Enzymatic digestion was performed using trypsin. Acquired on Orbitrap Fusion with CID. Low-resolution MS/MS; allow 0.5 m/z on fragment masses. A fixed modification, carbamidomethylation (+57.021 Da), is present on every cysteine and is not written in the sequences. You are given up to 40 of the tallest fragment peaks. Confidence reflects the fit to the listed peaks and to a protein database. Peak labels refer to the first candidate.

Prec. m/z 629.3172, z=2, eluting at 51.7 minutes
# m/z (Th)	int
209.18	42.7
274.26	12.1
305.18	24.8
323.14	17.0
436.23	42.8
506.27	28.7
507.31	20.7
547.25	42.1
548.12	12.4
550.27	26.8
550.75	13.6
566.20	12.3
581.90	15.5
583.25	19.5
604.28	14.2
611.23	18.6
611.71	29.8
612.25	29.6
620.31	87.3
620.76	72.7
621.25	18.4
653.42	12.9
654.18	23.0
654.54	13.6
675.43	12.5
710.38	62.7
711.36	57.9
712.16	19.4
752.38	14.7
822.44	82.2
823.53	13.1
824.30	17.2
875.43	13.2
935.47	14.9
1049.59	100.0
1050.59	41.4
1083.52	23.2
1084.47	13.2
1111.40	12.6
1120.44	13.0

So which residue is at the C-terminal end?
Arginine, symbol R.

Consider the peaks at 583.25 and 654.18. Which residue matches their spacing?
Here the gap is 70.93, a match for alanine (A) with its residue mass of 71.04.

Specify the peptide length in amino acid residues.
A total of 12 residues.

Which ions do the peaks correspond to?
- y10, 1049.59
- parent-H2O 2+, 620.31
- y8, 822.44
- b4, 436.23
- b2, 209.18
- y5, 547.25
- y10 isotope, 1050.59
- b3-H2O, 305.18
- b11, 1083.52
- b6, 654.18
- b5, 583.25
- b3, 323.14
- y9, 935.47
- y6, 604.28
- b11 isotope, 1084.47
- y8 isotope, 823.53
- y11, 1120.44
- y7, 675.43
- y5 isotope, 548.12
- b5-NH3, 566.20

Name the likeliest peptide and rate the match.
HANIFAGGSLDR, very high